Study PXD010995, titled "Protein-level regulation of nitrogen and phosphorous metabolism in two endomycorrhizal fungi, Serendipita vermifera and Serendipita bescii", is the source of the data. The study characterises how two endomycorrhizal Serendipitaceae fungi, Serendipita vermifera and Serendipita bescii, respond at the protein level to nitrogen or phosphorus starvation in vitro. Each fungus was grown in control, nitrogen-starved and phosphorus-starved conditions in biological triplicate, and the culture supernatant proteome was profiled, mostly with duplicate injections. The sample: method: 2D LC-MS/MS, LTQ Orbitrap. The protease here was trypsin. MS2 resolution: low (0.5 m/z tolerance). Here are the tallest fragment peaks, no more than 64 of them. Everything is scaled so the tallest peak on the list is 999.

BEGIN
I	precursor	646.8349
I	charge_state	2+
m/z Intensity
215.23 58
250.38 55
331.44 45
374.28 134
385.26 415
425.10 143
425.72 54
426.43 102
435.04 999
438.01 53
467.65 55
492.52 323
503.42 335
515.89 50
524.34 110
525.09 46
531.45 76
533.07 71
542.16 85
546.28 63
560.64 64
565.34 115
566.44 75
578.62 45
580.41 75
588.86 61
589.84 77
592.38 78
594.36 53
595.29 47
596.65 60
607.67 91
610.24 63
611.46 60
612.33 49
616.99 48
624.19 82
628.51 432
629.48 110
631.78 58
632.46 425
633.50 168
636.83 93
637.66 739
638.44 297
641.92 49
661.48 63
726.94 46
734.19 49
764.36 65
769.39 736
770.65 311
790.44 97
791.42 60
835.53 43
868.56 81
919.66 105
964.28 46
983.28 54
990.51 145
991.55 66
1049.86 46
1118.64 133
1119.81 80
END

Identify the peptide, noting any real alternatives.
{"(-17.03)-QVVDVHEEAKR": 0.99}

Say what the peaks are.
{"y_3": 374.28, "y_6^2": 385.26, "y_7^2": 435.04, "y_8^2": 492.52, "y_4": 503.42, "b_5": 524.34, "y_9^2": 542.16, "y_5": 632.46, "y_5 13C": 633.50, "precursor-H2O^2": 637.66, "b_6": 661.48, "y_6": 769.39, "b_7": 790.44, "b_7 13C": 791.42, "y_7": 868.56, "b_9": 990.51, "b_9 13C": 991.55, "b_10": 1118.64, "b_10 13C": 1119.81}

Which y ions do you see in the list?
y3, y4, y5, y6, y7, y8 and y9.

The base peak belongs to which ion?
Identity of m/z 435.04: y_7^2 - the last 7 residues (VHEEAKR), charge 2+.

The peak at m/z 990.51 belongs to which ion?
m/z 990.51 is due to b_9, that is, the first 9 residues (QVVDVHEEA), charge 1+.

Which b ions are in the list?
b5, b6, b7, b9 and b10.